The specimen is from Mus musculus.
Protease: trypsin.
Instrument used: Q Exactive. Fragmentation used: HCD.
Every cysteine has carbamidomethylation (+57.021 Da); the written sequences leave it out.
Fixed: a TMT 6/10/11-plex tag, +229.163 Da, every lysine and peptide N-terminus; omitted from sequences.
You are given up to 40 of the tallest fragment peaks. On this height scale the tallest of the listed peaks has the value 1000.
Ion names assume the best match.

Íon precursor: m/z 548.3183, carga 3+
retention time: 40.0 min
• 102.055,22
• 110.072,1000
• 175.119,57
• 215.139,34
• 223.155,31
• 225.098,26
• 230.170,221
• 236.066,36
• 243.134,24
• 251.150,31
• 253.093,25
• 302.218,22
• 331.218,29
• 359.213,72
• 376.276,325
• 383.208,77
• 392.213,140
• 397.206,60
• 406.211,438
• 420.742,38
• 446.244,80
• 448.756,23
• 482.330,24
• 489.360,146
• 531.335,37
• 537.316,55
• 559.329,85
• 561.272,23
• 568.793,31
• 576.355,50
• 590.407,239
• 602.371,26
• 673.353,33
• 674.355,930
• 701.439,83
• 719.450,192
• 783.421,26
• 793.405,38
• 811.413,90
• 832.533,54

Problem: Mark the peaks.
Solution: Imm-E 102.055, Imm-H 110.072, internal-TL 215.139, internal-HL-CO 223.155, internal-DH-CO 225.098, tag ion 230.170, internal-LE 243.134, internal-HL 251.150, internal-DH 253.093, a1 331.218, b1 359.213, y1 376.276, b5-H2O²⁺ 397.206, b5²⁺ 406.211, b2 446.244, y2 489.360, a3 531.335, b3 559.329, b8-H2O²⁺ 568.793, y3 590.407, b4 674.355, y4-H2O 701.439, y4 719.450, a5 783.421, b5-H2O 793.405, b5 811.413, y5 832.533

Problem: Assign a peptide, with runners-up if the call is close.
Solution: {"ESLDHLETLK": "99%"}

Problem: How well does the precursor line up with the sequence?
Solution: Since the calculated m/z is 548.3187, the error works out to -0.8 ppm.

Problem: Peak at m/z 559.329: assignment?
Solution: At m/z 559.329: b3, corresponding to the first 3 residues (ESL), charge 1+.

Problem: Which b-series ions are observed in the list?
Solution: b1, b2, b3, b4 and b5.